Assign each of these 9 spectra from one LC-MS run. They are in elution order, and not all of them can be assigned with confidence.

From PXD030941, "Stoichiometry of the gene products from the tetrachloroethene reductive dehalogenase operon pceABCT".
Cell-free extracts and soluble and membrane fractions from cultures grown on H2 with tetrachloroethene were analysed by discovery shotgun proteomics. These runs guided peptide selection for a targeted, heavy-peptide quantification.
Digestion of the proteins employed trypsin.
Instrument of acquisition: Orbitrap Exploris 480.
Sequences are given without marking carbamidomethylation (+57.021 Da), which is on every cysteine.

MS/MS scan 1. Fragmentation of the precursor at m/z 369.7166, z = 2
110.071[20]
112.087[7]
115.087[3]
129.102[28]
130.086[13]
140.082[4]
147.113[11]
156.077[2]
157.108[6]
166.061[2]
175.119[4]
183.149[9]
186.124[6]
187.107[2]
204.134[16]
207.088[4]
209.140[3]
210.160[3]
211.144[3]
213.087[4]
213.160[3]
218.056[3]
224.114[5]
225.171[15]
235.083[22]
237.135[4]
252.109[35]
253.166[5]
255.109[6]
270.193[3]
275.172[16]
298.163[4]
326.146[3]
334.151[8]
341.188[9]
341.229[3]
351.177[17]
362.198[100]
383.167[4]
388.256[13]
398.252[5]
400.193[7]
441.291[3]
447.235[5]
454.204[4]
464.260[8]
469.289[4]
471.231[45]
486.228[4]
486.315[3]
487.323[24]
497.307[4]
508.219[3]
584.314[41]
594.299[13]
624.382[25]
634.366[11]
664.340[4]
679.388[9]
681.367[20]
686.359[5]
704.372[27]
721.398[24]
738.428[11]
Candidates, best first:
* NHVLAGK (99%)
Modifications: none; Explained intensity: 39%
Fragment matches:
110.071[20] imm(H)
112.087[7] ?
115.087[3] ?
129.102[28] y1-H2O
130.086[13] y1-NH3
140.082[4] ?
147.113[11] y1
156.077[2] ?
157.108[6] ?
166.061[2] ?
175.119[4] ?
183.149[9] ?
186.124[6] y2-H2O
187.107[2] y2-NH3
204.134[16] y2
207.088[4] ?
209.140[3] ?
210.160[3] ?
211.144[3] ?
213.087[4] ?
213.160[3] ?
218.056[3] ?
224.114[5] a2
225.171[15] ?
235.083[22] b2-NH3
237.135[4] ?
252.109[35] b2
253.166[5] ?
255.109[6] ?
270.193[3] ?
275.172[16] y3
298.163[4] ?
326.146[3] ?
334.151[8] b3-NH3
341.188[9] ?
341.229[3] ?
351.177[17] b3
362.198[100] ?
383.167[4] ?
388.256[13] y4
398.252[5] ?
400.193[7] ?
441.291[3] ?
447.235[5] b4-NH3
454.204[4] ?
464.260[8] b4
469.289[4] ?
471.231[45] ?
486.228[4] ?
486.315[3] ?
487.323[24] y5
497.307[4] ?
508.219[3] ?
584.314[41] ?
594.299[13] ?
624.382[25] y6
634.366[11] ?
664.340[4] ?
679.388[9] ?
681.367[20] ?
686.359[5] ?
704.372[27] ?
721.398[24] ?
738.428[11] precursor

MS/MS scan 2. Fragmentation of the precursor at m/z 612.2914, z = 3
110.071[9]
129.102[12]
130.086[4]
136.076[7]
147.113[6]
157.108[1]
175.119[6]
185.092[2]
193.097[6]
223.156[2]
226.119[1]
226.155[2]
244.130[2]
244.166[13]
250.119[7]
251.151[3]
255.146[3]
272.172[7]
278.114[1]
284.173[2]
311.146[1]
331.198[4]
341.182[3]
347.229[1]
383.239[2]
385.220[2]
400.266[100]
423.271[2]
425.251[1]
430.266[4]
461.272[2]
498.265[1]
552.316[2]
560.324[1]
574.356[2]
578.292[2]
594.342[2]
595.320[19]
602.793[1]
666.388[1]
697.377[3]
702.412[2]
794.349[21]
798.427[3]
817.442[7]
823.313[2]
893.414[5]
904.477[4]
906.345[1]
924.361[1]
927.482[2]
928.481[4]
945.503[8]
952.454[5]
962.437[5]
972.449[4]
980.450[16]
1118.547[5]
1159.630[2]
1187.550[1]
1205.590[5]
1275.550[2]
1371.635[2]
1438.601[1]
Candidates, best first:
* GYDKDDETLTHYLHK (90%)
Modifications: none; Explained intensity: 17%
Fragment matches:
110.071[9] imm(H)
129.102[12] y1-H2O
130.086[4] y1-NH3
136.076[7] imm(Y)
147.113[6] y1
157.108[1] ?
175.119[6] ?
185.092[2] ?
193.097[6] a2
223.156[2] ?
226.119[1] ?
226.155[2] ?
244.130[2] ?
244.166[13] ?
250.119[7] ?
251.151[3] ?
255.146[3] ?
272.172[7] ?
278.114[1] ?
284.173[2] y2
311.146[1] ?
331.198[4] ?
341.182[3] ?
347.229[1] ?
383.239[2] ?
385.220[2] ?
400.266[100] ?
423.271[2] ?
425.251[1] ?
430.266[4] ?
461.272[2] ?
498.265[1] y8-NH3++
552.316[2] ?
560.324[1] y4
574.356[2] ?
578.292[2] ?
594.342[2] ?
595.320[19] ?
602.793[1] ?
666.388[1] ?
697.377[3] y5
702.412[2] ?
794.349[21] ?
798.427[3] y6
817.442[7] ?
823.313[2] b7
893.414[5] ?
904.477[4] ?
906.345[1] b8-H2O
924.361[1] b8
927.482[2] ?
928.481[4] ?
945.503[8] ?
952.454[5] ?
962.437[5] ?
972.449[4] ?
980.450[16] ?
1118.547[5] ?
1159.630[2] ?
1187.550[1] ?
1205.590[5] ?
1275.550[2] b11
1371.635[2] ?
1438.601[1] b12

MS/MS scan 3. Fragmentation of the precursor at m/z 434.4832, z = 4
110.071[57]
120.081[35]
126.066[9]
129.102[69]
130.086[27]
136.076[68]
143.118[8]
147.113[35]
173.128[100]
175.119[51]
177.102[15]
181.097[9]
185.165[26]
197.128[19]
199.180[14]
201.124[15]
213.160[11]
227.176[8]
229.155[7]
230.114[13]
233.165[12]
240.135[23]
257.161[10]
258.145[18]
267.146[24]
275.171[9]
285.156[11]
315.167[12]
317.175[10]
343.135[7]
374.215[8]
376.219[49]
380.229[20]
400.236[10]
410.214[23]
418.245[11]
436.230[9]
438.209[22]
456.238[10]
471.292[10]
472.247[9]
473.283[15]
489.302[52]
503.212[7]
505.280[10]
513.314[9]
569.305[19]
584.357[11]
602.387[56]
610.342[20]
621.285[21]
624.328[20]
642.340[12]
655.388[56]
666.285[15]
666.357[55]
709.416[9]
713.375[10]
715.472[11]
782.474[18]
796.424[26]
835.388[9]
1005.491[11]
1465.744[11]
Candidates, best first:
* LGVHGISIISHGSSNEK (70%)
* anything else (30%)
Fragment matches:
110.071[57] imm(H)
120.081[35] ?
126.066[9] ?
129.102[69] y1-H2O
130.086[27] y1-NH3
136.076[68] ?
143.118[8] a2
147.113[35] y1
173.128[100] ?
175.119[51] ?
177.102[15] ?
181.097[9] ?
185.165[26] ?
197.128[19] ?
199.180[14] ?
201.124[15] ?
213.160[11] ?
227.176[8] ?
229.155[7] ?
230.114[13] y4-H2O++
233.165[12] ?
240.135[23] ?
257.161[10] ?
258.145[18] y2-H2O
267.146[24] ?
275.171[9] ?
285.156[11] ?
315.167[12] ?
317.175[10] ?
343.135[7] ?
374.215[8] ?
376.219[49] ?
380.229[20] b8-H2O++
400.236[10] ?
410.214[23] ?
418.245[11] ?
436.230[9] ?
438.209[22] ?
456.238[10] ?
471.292[10] ?
472.247[9] ?
473.283[15] ?
489.302[52] b10++
503.212[7] ?
505.280[10] ?
513.314[9] ?
569.305[19] ?
584.357[11] ?
602.387[56] ?
610.342[20] ?
621.285[21] y6
624.328[20] ?
642.340[12] ?
655.388[56] ?
666.285[15] ?
666.357[55] ?
709.416[9] ?
713.375[10] ?
715.472[11] ?
782.474[18] ?
796.424[26] ?
835.388[9] ?
1005.491[11] ?
1465.744[11] y14

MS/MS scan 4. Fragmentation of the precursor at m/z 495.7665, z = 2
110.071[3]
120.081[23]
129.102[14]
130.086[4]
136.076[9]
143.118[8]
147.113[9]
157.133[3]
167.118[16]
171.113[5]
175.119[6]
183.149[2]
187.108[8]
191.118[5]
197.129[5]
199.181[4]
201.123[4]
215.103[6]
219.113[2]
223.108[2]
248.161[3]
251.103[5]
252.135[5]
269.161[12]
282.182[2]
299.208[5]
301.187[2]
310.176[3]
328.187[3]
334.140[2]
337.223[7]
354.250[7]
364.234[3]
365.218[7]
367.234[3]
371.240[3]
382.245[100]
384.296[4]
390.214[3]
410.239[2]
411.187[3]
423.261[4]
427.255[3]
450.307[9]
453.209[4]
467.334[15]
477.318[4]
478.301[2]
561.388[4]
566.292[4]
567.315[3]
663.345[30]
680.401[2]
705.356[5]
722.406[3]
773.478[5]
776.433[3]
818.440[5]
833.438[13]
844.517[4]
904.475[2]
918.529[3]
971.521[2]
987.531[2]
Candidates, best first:
* DVLPIYDR (98%)
Modifications: none; Explained intensity: 17%
Fragment matches:
110.071[3] ?
120.081[23] ?
129.102[14] ?
130.086[4] ?
136.076[9] imm(Y)
143.118[8] ?
147.113[9] ?
157.133[3] ?
167.118[16] ?
171.113[5] ?
175.119[6] y1
183.149[2] ?
187.108[8] a2
191.118[5] ?
197.129[5] ?
199.181[4] ?
201.123[4] ?
215.103[6] b2
219.113[2] ?
223.108[2] ?
248.161[3] ?
251.103[5] ?
252.135[5] ?
269.161[12] ?
282.182[2] ?
299.208[5] ?
301.187[2] ?
310.176[3] b3-H2O
328.187[3] b3
334.140[2] ?
337.223[7] ?
354.250[7] ?
364.234[3] ?
365.218[7] ?
367.234[3] ?
371.240[3] ?
382.245[100] ?
384.296[4] ?
390.214[3] ?
410.239[2] ?
411.187[3] ?
423.261[4] ?
427.255[3] ?
450.307[9] ?
453.209[4] y3
467.334[15] ?
477.318[4] ?
478.301[2] ?
561.388[4] ?
566.292[4] y4
567.315[3] ?
663.345[30] y5
680.401[2] ?
705.356[5] ?
722.406[3] ?
773.478[5] ?
776.433[3] y6
818.440[5] ?
833.438[13] ?
844.517[4] ?
904.475[2] ?
918.529[3] ?
971.521[2] ?
987.531[2] ?

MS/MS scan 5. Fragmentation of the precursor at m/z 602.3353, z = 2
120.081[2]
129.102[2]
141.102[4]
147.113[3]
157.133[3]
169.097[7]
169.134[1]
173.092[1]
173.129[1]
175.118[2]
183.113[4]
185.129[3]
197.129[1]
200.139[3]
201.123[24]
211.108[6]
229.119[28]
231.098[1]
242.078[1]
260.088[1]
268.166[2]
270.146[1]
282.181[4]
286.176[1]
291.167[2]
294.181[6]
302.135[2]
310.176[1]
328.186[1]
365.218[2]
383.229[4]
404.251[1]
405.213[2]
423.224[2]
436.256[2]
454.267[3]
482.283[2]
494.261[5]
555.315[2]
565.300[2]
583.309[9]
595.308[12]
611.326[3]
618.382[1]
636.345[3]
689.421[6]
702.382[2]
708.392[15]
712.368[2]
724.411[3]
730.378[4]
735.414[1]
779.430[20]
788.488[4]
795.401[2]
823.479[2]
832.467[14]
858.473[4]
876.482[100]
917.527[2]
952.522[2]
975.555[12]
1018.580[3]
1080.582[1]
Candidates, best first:
* EVVPALTAEFK (99%)
Modifications: none; Explained intensity: 78%
Fragment matches:
120.081[2] imm(F)
129.102[2] y1-H2O
141.102[4] int PA-CO
147.113[3] y1
157.133[3] int AL-CO
169.097[7] int PA
169.134[1] int VP-CO
173.092[1] int TA
173.129[1] ?
175.118[2] ?
183.113[4] ?
185.129[3] int AL
197.129[1] int VP
200.139[3] ?
201.123[24] a2
211.108[6] b2-H2O
229.119[28] b2
231.098[1] ?
242.078[1] ?
260.088[1] ?
268.166[2] int VPA
270.146[1] ?
282.181[4] int PAL
286.176[1] int ALT
291.167[2] ?
294.181[6] y2
302.135[2] int TAE
310.176[1] b3-H2O
328.186[1] b3
365.218[2] ?
383.229[4] int PALT
404.251[1] ?
405.213[2] y3-H2O
423.224[2] y3
436.256[2] ?
454.267[3] int PALTA
482.283[2] ?
494.261[5] y4
555.315[2] ?
565.300[2] ?
583.309[9] int PALTAE
595.308[12] y5
611.326[3] ?
618.382[1] ?
636.345[3] ?
689.421[6] ?
702.382[2] ?
708.392[15] y6
712.368[2] ?
724.411[3] ?
730.378[4] ?
735.414[1] ?
779.430[20] y7
788.488[4] ?
795.401[2] ?
823.479[2] ?
832.467[14] ?
858.473[4] y8-H2O
876.482[100] y8
917.527[2] ?
952.522[2] ?
975.555[12] y9
1018.580[3] ?
1080.582[1] ?

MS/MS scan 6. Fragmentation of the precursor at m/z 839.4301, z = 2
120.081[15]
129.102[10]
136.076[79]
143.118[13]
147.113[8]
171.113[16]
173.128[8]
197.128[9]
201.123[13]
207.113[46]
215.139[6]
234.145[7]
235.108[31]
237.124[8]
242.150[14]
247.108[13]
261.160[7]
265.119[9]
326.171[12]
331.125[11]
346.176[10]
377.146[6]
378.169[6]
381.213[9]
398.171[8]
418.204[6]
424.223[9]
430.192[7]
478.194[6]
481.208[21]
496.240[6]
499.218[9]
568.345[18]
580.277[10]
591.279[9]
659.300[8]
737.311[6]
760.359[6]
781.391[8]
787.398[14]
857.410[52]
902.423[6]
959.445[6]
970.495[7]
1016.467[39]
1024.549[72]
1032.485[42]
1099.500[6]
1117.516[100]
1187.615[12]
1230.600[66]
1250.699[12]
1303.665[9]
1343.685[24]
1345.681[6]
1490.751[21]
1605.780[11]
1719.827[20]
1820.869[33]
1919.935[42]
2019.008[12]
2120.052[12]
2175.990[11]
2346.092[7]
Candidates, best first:
* ITEFYPEVMPNLPK (80%)
* anything else (20%)
Fragment matches:
120.081[15] imm(F)
129.102[10] y1-H2O
136.076[79] imm(Y)
143.118[13] ?
147.113[8] y1
171.113[16] ?
173.128[8] ?
197.128[9] b2-H2O
201.123[13] ?
207.113[46] ?
215.139[6] b2
234.145[7] ?
235.108[31] ?
237.124[8] ?
242.150[14] ?
247.108[13] ?
261.160[7] ?
265.119[9] ?
326.171[12] b3-H2O
331.125[11] ?
346.176[10] ?
377.146[6] ?
378.169[6] int TEF
381.213[9] ?
398.171[8] ?
418.204[6] ?
424.223[9] ?
430.192[7] ?
478.194[6] ?
481.208[21] ?
496.240[6] ?
499.218[9] ?
568.345[18] y5
580.277[10] ?
591.279[9] ?
659.300[8] ?
737.311[6] ?
760.359[6] ?
781.391[8] ?
787.398[14] ?
857.410[52] ?
902.423[6] ?
959.445[6] ?
970.495[7] ?
1016.467[39] ?
1024.549[72] y9
1032.485[42] ?
1099.500[6] ?
1117.516[100] ?
1187.615[12] y10
1230.600[66] ?
1250.699[12] ?
1303.665[9] ?
1343.685[24] ?
1345.681[6] ?
1490.751[21] ?
1605.780[11] ?
1719.827[20] ?
1820.869[33] ?
1919.935[42] ?
2019.008[12] ?
2120.052[12] ?
2175.990[11] ?
2346.092[7] ?

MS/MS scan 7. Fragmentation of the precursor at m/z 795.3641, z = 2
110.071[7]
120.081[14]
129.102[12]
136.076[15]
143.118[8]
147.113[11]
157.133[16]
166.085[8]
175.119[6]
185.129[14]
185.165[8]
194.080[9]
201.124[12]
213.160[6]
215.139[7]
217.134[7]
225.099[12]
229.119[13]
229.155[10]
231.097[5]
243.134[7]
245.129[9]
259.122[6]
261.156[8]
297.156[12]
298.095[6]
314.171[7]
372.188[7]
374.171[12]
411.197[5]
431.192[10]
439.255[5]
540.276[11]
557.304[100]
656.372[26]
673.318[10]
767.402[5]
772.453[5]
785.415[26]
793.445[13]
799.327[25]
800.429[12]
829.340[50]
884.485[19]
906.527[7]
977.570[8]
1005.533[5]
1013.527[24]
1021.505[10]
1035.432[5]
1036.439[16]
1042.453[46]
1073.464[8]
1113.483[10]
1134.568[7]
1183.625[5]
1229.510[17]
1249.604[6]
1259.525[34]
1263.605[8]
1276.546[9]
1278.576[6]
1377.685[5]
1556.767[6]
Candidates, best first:
* AIEYAPFEFMDEK (75%)
* anything else (25%)
Fragment matches:
110.071[7] ?
120.081[14] imm(F)
129.102[12] y1-H2O
136.076[15] imm(Y)
143.118[8] ?
147.113[11] y1
157.133[16] a2
166.085[8] ?
175.119[6] ?
185.129[14] b2
185.165[8] ?
194.080[9] ?
201.124[12] ?
213.160[6] ?
215.139[7] ?
217.134[7] ?
225.099[12] ?
229.119[13] ?
229.155[10] ?
231.097[5] ?
243.134[7] ?
245.129[9] ?
259.122[6] ?
261.156[8] ?
297.156[12] ?
298.095[6] ?
314.171[7] b3
372.188[7] ?
374.171[12] int PFE
411.197[5] ?
431.192[10] ?
439.255[5] ?
540.276[11] ?
557.304[100] ?
656.372[26] ?
673.318[10] ?
767.402[5] ?
772.453[5] ?
785.415[26] ?
793.445[13] ?
799.327[25] ?
800.429[12] ?
829.340[50] ?
884.485[19] ?
906.527[7] ?
977.570[8] ?
1005.533[5] ?
1013.527[24] ?
1021.505[10] ?
1035.432[5] ?
1036.439[16] ?
1042.453[46] y8
1073.464[8] ?
1113.483[10] y9
1134.568[7] ?
1183.625[5] ?
1229.510[17] ?
1249.604[6] ?
1259.525[34] y10-NH3
1263.605[8] ?
1276.546[9] y10
1278.576[6] ?
1377.685[5] ?
1556.767[6] ?

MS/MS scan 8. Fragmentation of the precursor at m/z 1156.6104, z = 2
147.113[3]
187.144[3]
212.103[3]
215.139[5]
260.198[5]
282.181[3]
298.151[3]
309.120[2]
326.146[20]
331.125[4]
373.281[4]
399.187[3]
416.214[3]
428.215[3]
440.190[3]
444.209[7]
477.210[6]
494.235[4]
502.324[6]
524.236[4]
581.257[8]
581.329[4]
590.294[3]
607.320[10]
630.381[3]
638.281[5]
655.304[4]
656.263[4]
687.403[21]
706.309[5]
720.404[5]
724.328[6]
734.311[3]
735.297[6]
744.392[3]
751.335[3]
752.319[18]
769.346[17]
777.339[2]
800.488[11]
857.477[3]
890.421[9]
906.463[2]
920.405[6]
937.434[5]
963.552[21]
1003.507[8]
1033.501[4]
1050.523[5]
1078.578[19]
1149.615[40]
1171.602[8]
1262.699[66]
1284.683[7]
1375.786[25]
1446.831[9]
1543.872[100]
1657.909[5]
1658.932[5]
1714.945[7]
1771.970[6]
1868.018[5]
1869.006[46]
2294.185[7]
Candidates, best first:
* ITDNPGGNPAILADYLGQEILK (99%)
Modifications: none; Explained intensity: 82%
Fragment matches:
147.113[3] y1
187.144[3] a2
212.103[3] int NP
215.139[5] b2
260.198[5] y2
282.181[3] int PAI
298.151[3] ?
309.120[2] ?
326.146[20] int NPGG
331.125[4] int TDN
373.281[4] y3
399.187[3] ?
416.214[3] a4
428.215[3] int LGQE
440.190[3] ?
444.209[7] b4
477.210[6] ?
494.235[4] int PGGNPA
502.324[6] y4
524.236[4] b5-NH3
581.257[8] b6-NH3
581.329[4] int PAILAD
590.294[3] ?
607.320[10] ?
630.381[3] y5
638.281[5] b7-NH3
655.304[4] b7
656.263[4] ?
687.403[21] y6
706.309[5] ?
720.404[5] ?
724.328[6] ?
734.311[3] ?
735.297[6] ?
744.392[3] ?
751.335[3] b8-H2O
752.319[18] b8-NH3
769.346[17] b8
777.339[2] ?
800.488[11] y7
857.477[3] ?
890.421[9] ?
906.463[2] ?
920.405[6] b10-NH3
937.434[5] b10
963.552[21] y8
1003.507[8] ?
1033.501[4] b11-NH3
1050.523[5] b11
1078.578[19] y9
1149.615[40] y10
1171.602[8] ?
1262.699[66] y11
1284.683[7] ?
1375.786[25] y12
1446.831[9] y13
1543.872[100] y14
1657.909[5] y15
1658.932[5] ?
1714.945[7] y16
1771.970[6] y17
1868.018[5] ?
1869.006[46] y18
2294.185[7] ?

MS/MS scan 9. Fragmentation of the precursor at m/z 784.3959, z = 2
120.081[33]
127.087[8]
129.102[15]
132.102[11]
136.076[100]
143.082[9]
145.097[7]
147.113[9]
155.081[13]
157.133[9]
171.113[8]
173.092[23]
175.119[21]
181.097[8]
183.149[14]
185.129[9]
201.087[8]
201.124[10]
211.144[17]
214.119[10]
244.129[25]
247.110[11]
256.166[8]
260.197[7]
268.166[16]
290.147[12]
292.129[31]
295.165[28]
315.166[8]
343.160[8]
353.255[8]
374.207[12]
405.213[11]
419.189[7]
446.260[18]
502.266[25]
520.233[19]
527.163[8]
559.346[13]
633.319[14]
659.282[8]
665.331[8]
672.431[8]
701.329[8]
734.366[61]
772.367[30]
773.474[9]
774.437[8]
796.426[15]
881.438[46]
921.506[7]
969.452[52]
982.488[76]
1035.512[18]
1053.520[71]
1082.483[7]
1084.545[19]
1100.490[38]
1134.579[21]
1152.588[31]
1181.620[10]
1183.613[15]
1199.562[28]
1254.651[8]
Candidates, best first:
* AAAECVGLPLYQYL (95%)
Modifications: only the fixed ones; Explained intensity: 24%
Fragment matches:
120.081[33] ?
127.087[8] ?
129.102[15] ?
132.102[11] y1
136.076[100] imm(Y)
143.082[9] b2
145.097[7] ?
147.113[9] ?
155.081[13] ?
157.133[9] ?
171.113[8] ?
173.092[23] ?
175.119[21] ?
181.097[8] ?
183.149[14] ?
185.129[9] ?
201.087[8] ?
201.124[10] ?
211.144[17] ?
214.119[10] b3
244.129[25] ?
247.110[11] ?
256.166[8] ?
260.197[7] ?
268.166[16] int GLP
290.147[12] ?
292.129[31] ?
295.165[28] y2
315.166[8] a4
343.160[8] b4
353.255[8] ?
374.207[12] int PLY
405.213[11] y3-H2O
419.189[7] ?
446.260[18] ?
502.266[25] int PLYQ
520.233[19] ?
527.163[8] ?
559.346[13] ?
633.319[14] ?
659.282[8] b7
665.331[8] int PLYQY
672.431[8] ?
701.329[8] ?
734.366[61] ?
772.367[30] b8
773.474[9] ?
774.437[8] ?
796.426[15] y6
881.438[46] ?
921.506[7] ?
969.452[52] ?
982.488[76] ?
1035.512[18] ?
1053.520[71] ?
1082.483[7] ?
1084.545[19] ?
1100.490[38] ?
1134.579[21] ?
1152.588[31] ?
1181.620[10] ?
1183.613[15] ?
1199.562[28] ?
1254.651[8] ?